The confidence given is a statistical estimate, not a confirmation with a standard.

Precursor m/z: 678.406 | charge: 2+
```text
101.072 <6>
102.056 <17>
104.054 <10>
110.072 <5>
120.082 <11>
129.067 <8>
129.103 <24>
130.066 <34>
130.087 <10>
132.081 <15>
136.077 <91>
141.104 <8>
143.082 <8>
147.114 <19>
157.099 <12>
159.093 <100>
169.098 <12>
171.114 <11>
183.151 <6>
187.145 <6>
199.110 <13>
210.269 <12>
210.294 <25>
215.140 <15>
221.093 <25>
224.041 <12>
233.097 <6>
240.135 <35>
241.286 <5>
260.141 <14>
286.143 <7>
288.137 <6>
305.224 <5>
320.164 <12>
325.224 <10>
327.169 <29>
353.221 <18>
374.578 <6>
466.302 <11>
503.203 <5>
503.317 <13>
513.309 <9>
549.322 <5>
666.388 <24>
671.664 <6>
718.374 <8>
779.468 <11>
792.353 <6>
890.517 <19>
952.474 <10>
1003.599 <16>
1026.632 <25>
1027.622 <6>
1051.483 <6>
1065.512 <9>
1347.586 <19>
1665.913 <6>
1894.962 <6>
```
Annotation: 549.322: y5, 890.517: y8 +ILD, 1003.599: y9 +I, 169.098: b2 +PA, 240.135: b3 +A, 353.221: b4 +L, 466.302: b5 +I, 141.104: a2, 325.224: a4, 120.082: imm. F
First choice: PAALIILDGFGLR (high, 85%)
PTMs: none; Molecular formula: C64H106N16O16; Monoisotopic mass: 1354.7973 Da; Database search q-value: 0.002; Protein: 2,3-bisphosphoglycerate-independent phosphoglycerate mutase (gpmI, P39773); Position in protein: 5-17; Protein's organism: Bacillus subtilis; Residues whose order the peaks leave open: P1-A2, I6-D8, G9-R13

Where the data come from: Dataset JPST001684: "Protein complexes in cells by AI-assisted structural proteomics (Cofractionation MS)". Sample organism: Bacillus subtilis subsp. subtilis str. 168. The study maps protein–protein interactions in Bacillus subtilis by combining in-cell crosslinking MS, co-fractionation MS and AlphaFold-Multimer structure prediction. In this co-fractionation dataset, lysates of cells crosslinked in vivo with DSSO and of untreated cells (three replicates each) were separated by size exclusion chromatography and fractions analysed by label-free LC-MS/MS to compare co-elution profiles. The sample: strain: 168. Protein cleavage by trypsin. Data were collected on Q Exactive.